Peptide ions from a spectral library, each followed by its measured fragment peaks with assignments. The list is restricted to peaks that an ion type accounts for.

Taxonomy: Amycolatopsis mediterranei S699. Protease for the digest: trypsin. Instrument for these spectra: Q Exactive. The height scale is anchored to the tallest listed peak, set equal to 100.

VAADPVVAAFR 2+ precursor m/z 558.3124
759.449 100 = y7
171.113 51 = b2
143.118 38 = a2
945.513 27 = y9
563.329 23 = y5
380.227 20 = y7^2+
120.081 20 = imm. F
874.477 15 = y8
464.260 15 = y4
175.119 14 = y1
357.176 12 = b4
242.149 12 = b3
329.182 9 = a4
662.398 8 = y6
393.222 5 = y3
Estimated confidence: confident

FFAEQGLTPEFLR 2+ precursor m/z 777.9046
932.514 100 = y8
267.149 85 = a2
661.370 77 = y5
120.081 76 = imm. F
762.421 58 = y6
295.143 54 = b2
1060.563 46 = y9
1260.651 37 = y11
366.180 32 = b3
175.118 15 = y1
201.085 12 = internal-AE
875.500 12 = y7
Estimated confidence: confident

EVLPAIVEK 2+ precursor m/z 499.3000
86.097 100 = imm. L/I
656.397 62 = y6
201.123 58 = a2
328.702 42 = y6^2+
229.118 33 = b2
70.066 30 = imm. P
282.181 22 = internal-LPA
375.223 16 = y3
72.081 15 = imm. V
169.097 15 = internal-PA
769.483 13 = y7
381.249 12 = internal-VLPA
559.346 12 = y5
211.107 11 = b2-H2O
129.102 11 = y1-H2O
488.307 10 = y4
147.113 10 = y1
510.291 8 = b5
276.155 6 = y2
102.055 6 = a1
84.081 5 = imm. K-NH3
183.149 5 = internal-LP-CO
130.086 5 = y1-NH3
141.102 5 = internal-PA-CO
258.146 4 = y2-H2O
84.045 4 = imm. E-H2O
185.165 4 = internal-VL-CO
211.144 3 = internal-LP
482.293 3 = a5
395.265 3 = internal-LPAI
185.128 3 = internal-AI
324.192 3 = b3-H2O
213.160 2 = internal-VL
342.204 2 = b3
Estimated confidence: confident

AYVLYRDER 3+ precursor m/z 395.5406
136.076 100 = imm. Y
304.161 73 = y2
207.112 60 = a2
475.756 52 = y7^2+
86.097 42 = imm. L/I
175.119 29 = y1
557.289 19 = y8^2+
426.222 18 = y6^2+
721.326 12 = y5-NH3
185.164 12 = internal-VL-CO
235.107 11 = b2
548.282 9 = y8-H2O^2+
834.409 8 = y6-NH3
369.681 5 = y5^2+
112.087 4 = imm. R-NH3
213.159 4 = internal-VL
158.093 3 = y1-NH3
286.149 3 = y2-H2O
419.186 3 = y3
84.045 3 = imm. E-H2O
287.134 2 = y2-NH3
Estimated confidence: confident